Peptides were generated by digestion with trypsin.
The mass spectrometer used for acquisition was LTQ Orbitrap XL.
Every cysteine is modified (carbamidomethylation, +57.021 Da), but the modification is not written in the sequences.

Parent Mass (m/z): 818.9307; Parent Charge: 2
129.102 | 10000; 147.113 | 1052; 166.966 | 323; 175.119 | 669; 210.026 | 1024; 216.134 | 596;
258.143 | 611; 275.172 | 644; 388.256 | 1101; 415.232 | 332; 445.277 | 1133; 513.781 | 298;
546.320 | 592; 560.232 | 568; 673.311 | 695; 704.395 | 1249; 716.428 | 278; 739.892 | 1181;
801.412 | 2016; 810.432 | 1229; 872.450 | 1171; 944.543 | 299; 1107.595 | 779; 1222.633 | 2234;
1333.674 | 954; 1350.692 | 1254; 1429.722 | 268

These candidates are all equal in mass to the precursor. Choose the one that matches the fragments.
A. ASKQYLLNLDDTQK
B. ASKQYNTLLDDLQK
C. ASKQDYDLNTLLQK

Selected: C, ASKQDYDLNTLLQK.

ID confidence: high
What each peak is:
129.10: y1-H2O
147.11: y1
258.14: y2-NH3
275.17: y2
388.26: y3
415.23: b4
716.43: y6
739.89: y12++
944.54: y8
1222.63: y10
1333.67: y11-NH3
1350.69: y11